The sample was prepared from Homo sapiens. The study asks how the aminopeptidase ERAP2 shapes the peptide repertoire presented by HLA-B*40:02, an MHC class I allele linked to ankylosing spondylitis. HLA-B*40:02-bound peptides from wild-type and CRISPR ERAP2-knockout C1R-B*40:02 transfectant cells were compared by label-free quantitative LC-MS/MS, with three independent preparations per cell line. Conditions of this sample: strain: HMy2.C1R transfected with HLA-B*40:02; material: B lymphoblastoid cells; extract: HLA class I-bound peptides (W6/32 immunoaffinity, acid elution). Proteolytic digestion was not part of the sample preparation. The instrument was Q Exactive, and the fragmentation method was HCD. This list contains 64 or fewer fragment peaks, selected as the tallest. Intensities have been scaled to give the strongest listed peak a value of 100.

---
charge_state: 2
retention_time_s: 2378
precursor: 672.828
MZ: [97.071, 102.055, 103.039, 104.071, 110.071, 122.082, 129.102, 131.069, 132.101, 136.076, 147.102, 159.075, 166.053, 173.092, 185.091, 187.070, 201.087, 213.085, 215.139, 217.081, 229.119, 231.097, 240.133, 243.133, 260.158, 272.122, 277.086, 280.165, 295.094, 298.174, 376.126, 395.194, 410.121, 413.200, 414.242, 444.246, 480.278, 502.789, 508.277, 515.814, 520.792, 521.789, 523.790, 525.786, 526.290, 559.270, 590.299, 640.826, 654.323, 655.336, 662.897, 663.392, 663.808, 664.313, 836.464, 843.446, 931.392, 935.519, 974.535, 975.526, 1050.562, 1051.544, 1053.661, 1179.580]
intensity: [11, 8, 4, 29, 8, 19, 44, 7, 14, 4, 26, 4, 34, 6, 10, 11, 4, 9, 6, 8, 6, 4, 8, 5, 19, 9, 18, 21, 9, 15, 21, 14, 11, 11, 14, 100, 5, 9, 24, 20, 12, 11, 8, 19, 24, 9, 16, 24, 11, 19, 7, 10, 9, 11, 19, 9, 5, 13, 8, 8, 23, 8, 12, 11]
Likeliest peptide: KERPPLDVDEM[Oxidation]
Confidence: 0.99
PTMs: oxidation on M11
Elemental formula: C56H93N15O21S
Monoisotopic mass: 1343.6391 Da
Intensity explained: 31%
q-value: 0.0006
From protein: NACHT, LRR and PYD domains-containing protein 2 (NLRP2, Q9NX02)
Measured neutral mass: 1343.641 Da
Order not shown by the fragments: K1-R3, P4-D7
Fragment matches: 102.055 Imm-E; 166.053 y1; 231.097 y2-CH4SO; 240.133 b2-H2O; 277.086 y2-H2O; 295.094 y2; 410.121 y3; 414.242 b3; 525.786 b9^2; 526.290 b9^2 isotope; 590.299 b10^2; 640.826 precursor-CH4SO^2; 663.808 precursor-H2O^2; 664.313 precursor-NH3^2; 836.464 b7; 931.392 y8; 935.519 b8; 1050.562 b9; 1179.580 b10